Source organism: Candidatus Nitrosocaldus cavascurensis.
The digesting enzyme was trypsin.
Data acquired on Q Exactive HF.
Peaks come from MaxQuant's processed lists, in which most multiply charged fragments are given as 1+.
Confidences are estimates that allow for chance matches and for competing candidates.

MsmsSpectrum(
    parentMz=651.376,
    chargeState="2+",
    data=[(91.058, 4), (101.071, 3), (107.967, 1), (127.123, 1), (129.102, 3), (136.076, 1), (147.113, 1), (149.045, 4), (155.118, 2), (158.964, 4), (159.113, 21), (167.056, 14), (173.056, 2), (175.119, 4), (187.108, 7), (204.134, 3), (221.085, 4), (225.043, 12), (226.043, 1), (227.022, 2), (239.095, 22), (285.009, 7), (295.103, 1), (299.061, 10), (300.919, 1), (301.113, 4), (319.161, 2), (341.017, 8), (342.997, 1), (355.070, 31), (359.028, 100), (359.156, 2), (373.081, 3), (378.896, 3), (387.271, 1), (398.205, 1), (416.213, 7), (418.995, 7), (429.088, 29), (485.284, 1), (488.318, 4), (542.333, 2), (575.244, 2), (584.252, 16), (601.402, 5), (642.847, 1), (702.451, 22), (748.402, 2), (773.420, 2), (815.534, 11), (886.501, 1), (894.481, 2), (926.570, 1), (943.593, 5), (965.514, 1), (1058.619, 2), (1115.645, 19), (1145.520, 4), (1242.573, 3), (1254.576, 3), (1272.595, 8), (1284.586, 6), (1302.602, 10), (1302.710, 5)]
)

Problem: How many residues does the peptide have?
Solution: A total of 12 residues.

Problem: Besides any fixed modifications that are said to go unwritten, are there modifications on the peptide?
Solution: No reportable modification.

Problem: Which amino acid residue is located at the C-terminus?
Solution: Arginine [R].

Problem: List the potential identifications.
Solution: SVGDQITLTVIR
How sure: confident

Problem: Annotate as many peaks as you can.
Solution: {"Imm-Q": 101.071, "a2": 159.113, "y1": 175.119, "b2": 187.108, "internal GDQ": 301.113, "b4": 359.156, "y3": 387.271, "y4": 488.318, "y5": 601.402, "y6": 702.451, "y7": 815.534, "y8-NH3": 926.570, "y8": 943.593, "y9": 1058.619, "y10": 1115.645}

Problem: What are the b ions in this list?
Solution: b2 and b4.

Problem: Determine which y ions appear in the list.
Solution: y1, y3, y4, y5, y6, y7, y8, y9 and y10.